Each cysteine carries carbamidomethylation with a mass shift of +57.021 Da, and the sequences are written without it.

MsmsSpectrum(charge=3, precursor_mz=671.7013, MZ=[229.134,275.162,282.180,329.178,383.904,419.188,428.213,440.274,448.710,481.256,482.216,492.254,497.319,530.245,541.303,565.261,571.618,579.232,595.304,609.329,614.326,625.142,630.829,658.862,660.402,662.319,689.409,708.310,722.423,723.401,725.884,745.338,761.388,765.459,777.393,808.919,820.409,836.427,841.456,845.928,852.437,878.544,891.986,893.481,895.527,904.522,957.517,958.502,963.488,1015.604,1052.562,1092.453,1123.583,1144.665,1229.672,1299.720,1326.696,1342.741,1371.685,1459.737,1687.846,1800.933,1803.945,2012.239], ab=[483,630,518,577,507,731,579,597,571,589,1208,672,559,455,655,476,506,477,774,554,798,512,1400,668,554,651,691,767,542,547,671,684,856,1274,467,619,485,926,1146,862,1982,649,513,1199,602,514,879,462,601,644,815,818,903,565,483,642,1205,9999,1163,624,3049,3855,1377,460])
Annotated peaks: 482.22 y3+, 595.30 y4+, 852.44 y7+, 1052.56 y9+, 1123.58 y10+, 630.83 y11++, 1459.74 y13+, 1687.85 y15+, 1800.93 y16+, 957.52 y17++, 777.39 y6-H2O+, 1371.69 y12-NH3+, 891.99 y16-H2O++, 428.21 int DLAQ
Matches:
1. VLLDLAQHASLGSLIFCR [0.99]
Molecular formula: C90H149N25O25S; Calculated monoisotopic mass: 2012.0877 Da; Intensity explained: 30%; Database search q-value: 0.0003; Organism: Mus musculus; Neutral mass: 2012.082 Da; Residues the ladder does not order: D4-L5, A6-Q7, S10-L11, G12-L14, F16-R18

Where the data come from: The sample analysed here came from Mus musculus. Sample conditions: treatment: proximity-dependent biotinylation of Lima1 interactors; extract: anti-biotin antibody enrichment of biotinylated peptides. Enzyme: trypsin. Source instrument: timsTOF Pro. Processing: isotope clusters collapsed and converted to charge 1; other peaks left as measured.